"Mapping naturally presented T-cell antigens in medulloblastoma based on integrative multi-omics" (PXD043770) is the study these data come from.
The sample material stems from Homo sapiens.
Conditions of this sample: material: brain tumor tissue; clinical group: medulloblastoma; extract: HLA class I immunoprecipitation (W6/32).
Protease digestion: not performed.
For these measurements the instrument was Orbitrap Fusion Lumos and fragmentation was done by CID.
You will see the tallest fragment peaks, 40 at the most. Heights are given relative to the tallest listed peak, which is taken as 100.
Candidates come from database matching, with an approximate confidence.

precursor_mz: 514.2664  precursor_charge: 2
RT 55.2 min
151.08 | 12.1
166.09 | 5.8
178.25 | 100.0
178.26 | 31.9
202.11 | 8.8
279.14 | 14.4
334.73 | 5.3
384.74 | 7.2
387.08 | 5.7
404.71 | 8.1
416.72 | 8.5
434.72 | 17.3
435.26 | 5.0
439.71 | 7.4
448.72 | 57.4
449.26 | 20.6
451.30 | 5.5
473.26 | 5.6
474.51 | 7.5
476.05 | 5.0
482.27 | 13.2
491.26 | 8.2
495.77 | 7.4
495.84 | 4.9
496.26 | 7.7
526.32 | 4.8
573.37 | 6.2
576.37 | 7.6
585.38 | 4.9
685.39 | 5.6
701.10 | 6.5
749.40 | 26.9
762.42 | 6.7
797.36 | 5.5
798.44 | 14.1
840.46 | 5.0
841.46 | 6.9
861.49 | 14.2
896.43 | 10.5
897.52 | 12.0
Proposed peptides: {"GEVHIGGVM(+15.99)L": "fairly confident, 90%"}
Molecular formula: C44H74N12O14S
Calculated mass: 1026.5168 Da
Matched intensity: 26%
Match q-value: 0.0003
Source protein: Fermitin family homolog 2 (FERMT2, Q96AC1)
Residues: 37-46
Observed mass: 1026.518 Da
Order taken from the database: G1-E2, V3-V8
Peaks accounted for:
448.72,b9++
749.40,b8
279.14,y2
482.27,precursor-CH4SO++
896.43,b9
439.71,b9-H2O++
841.46,y8
Likely co-fragmented peptide: VSNKYGLVF (2+), giving y1 166.09, y4 435.26, b7 762.42, y7 840.46, b8 861.49